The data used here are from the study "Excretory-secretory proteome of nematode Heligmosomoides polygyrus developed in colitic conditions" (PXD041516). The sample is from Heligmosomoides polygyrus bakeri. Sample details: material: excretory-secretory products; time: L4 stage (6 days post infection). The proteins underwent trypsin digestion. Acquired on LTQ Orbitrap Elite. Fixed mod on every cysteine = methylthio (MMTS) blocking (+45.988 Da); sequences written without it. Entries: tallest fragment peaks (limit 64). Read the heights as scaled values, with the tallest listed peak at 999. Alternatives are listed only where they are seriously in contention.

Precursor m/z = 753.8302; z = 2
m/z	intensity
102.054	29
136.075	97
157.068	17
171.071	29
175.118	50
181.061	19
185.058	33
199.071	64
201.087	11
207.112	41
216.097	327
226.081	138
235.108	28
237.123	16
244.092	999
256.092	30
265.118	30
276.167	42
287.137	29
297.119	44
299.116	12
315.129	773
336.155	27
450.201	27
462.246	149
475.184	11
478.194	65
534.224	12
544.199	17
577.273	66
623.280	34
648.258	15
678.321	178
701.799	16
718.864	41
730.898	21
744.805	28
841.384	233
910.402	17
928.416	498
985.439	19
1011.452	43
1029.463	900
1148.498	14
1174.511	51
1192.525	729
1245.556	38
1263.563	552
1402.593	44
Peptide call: NEAYTSYTDWTR (prob. 99%)
Modified residues: none
Chemical formula: C66H91N17O24
Calculated monoisotopic mass: 1505.6423 Da
Matched intensity: 94%
Cleavages seen: 10 of 11
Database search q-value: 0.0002
Neutral mass: 1505.646 Da
Specificity: one end was not made by the enzyme
Residues the ladder does not order: N1-E2
Identified fragments:
102.054	29	imm(E)
136.075	97	imm(Y)
157.068	17	unknown
171.071	29	unknown
175.118	50	y1
181.061	19	unknown
185.058	33	unknown
199.071	64	unknown
201.087	11	int EA
207.112	41	int AY-CO
216.097	327	a2
226.081	138	b2-H2O
235.108	28	int AY
237.123	16	int YT-CO
244.092	999	b2
256.092	30	unknown
265.118	30	int YT
276.167	42	y2
287.137	29	a3
297.119	44	b3-H2O
299.116	12	unknown
315.129	773	b3
336.155	27	int AYT
450.201	27	a4
462.246	149	y3
475.184	11	unknown
478.194	65	b4
534.224	12	unknown
544.199	17	unknown
577.273	66	y4
623.280	34	y10-H2O^2
648.258	15	b6-H2O
678.321	178	y5
701.799	16	unknown
718.864	41	unknown
730.898	21	unknown
744.805	28	unknown
841.384	233	y6
910.402	17	y7-H2O
928.416	498	y7
985.439	19	unknown
1011.452	43	y8-H2O
1029.463	900	y8
1148.498	14	unknown
1174.511	51	y9-H2O
1192.525	729	y9
1245.556	38	y10-H2O
1263.563	552	y10
1402.593	44	unknown